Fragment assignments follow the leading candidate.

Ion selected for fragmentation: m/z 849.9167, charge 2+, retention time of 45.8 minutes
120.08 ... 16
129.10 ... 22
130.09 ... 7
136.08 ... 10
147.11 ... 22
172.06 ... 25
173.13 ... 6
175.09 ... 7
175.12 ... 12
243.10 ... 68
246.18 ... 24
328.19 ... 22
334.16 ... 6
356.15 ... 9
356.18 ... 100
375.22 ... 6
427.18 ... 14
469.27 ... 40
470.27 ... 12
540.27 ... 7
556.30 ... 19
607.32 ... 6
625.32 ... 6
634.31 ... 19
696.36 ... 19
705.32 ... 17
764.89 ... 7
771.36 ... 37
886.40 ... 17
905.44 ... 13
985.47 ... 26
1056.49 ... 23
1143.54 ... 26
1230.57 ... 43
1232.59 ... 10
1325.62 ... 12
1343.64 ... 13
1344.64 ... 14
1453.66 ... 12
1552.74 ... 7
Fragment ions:
* 147.11 = y1
* 246.18 = y2
* 375.22 = y3
* 634.31 = y6
* 771.36 = y7
* 886.40 = y8
* 985.47 = y9
* 1056.49 = y10
* 1143.54 = y11
* 1230.57 = y12
* 1343.64 = y13
* 172.06 = b1
* 243.10 = b2
* 356.18 = b3
* 469.27 = b4
* 556.30 = b5
* 1453.66 = b14
* 1552.74 = b15
* 129.10 = y1-H2O
* 130.09 = y1-NH3
* 1325.62 = y13-H2O
* 625.32 = b6-H2O
* 696.36 = b7-H2O
* 328.19 = a3
* 1344.64 = y13+i
Proposed peptide: (ac)-EALLSSAVDHGSDEVK
Est. probability: 99%
Lower-ranked matches: nothing close
Mods: acetylation on the N-terminus | Formula: C71H115N19O29 | Calculated monoisotopic mass: 1697.8108 Da | Precursor mass error: +4.7 ppm | Explained intensity: 80% | Bonds covered: 13 of 15 | From protein: T-complex protein 1 subunit beta (CCT2, P78371) | Residues: 139-154 | Taxon: Homo sapiens | Neutral mass: 1697.819 Da | Order not shown by the fragments: G11-D13

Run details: This one is from Homo sapiens. Proteins were cut into peptides with trypsin. The experiment used HCD for fragmentation.